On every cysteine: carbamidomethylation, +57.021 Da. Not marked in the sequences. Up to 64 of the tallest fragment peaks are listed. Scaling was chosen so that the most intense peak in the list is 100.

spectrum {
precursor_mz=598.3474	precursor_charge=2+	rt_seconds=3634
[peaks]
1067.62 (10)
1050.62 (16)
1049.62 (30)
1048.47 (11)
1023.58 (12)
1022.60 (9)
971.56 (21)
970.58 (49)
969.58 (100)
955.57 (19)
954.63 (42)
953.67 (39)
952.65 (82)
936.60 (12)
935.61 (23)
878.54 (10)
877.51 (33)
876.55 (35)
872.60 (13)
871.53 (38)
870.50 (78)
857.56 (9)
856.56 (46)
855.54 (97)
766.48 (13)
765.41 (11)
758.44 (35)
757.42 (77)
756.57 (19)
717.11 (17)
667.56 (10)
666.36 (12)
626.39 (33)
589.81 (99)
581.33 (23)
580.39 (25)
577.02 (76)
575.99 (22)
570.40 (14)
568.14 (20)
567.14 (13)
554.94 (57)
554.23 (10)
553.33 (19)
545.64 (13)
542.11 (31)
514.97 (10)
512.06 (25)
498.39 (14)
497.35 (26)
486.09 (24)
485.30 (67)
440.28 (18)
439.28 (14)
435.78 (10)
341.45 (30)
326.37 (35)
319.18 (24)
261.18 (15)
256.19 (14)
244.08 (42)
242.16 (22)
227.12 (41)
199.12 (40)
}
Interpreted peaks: 261.18 y2+ | 497.35 y4+ | 626.39 y5+ | 757.42 y6+ | 870.50 y7+ | 435.78 y7++ | 969.58 y8+ | 485.30 y8++ | 542.11 y9++ | 227.12 b2+ | 326.37 b3+ | 439.28 b4+ | 570.40 b5+ | 935.61 b8+ | 1049.62 b9+ | 199.12 a2+ | 758.44 y6+ 13C | 871.53 y7+ 13C | 936.60 b8+ 13C | 970.58 y8+ 13C | 1050.62 b9+ 13C
Best hit: IIVIMEHVNK (very high, 99%)
Mods: none | Elemental formula: C54H94N14O14S | Matched intensity: 40% | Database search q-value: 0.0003 | Source protein: Probable succinyl-CoA:3-ketoacid coenzyme A transferase subunit B (HNR31_002148, A0A7V9Z779) | Position in protein: 138-147 | Protein's organism: Thermaerobacillus caldiproteolyticus | Order taken from the database: H7-V8

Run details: The sample was sourced from Thermaerobacillus caldiproteolyticus. Experimental condition: strain: 1A02591; material: culture supernatant (secretome); medium: casein medium (0.3% casein, 0.2% yeast extract, artificial seawater, pH 7.5); time: 12 h growth at 55°C; extract: TCA/acetone precipitated proteins, trypsin digest; genome: JAEILW000000000. The proteins had been digested by trypsin. Run on LTQ Orbitrap Elite, fragmented with CID. MS2 resolution: low (0.5 m/z tolerance).